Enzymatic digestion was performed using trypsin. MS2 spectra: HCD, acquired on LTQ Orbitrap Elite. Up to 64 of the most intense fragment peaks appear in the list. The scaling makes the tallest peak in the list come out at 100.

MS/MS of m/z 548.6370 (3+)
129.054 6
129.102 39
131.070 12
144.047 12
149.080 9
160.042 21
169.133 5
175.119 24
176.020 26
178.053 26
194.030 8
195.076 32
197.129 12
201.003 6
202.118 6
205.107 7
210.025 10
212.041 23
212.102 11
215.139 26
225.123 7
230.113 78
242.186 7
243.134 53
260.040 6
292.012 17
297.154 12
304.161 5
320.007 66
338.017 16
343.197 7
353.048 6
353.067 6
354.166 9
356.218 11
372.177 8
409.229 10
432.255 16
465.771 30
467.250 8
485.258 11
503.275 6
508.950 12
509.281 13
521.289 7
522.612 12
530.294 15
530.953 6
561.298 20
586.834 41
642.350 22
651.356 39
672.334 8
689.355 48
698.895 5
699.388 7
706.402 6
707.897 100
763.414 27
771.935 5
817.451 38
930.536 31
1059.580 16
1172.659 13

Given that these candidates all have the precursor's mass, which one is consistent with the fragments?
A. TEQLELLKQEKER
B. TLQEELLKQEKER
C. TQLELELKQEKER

The peptide is TQLELELKQEKER (C).

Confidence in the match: 99%
Fragment assignments:
175.12 y1
202.12 a2
212.10 b2-H2O
215.14 int. LE-CO
225.12 int. LE-H2O
230.11 b2
242.19 int. LK
243.13 int. LE
304.16 y2
343.20 b3
354.17 int. ELE-H2O
356.22 int. LEL
372.18 int. ELE
409.23 y6++
432.26 y3
465.77 y7++
485.26 int. LELE
521.29 y8-H2O++
530.29 y8++
561.30 y4
586.83 y9++
642.35 y10-H2O++
651.36 y10++
672.33 y5-NH3
689.36 y5
698.90 y11-H2O++
699.39 y11-NH3++
707.90 y11++
763.41 y12-NH3++
817.45 y6
930.54 y7
1059.58 y8
1172.66 y9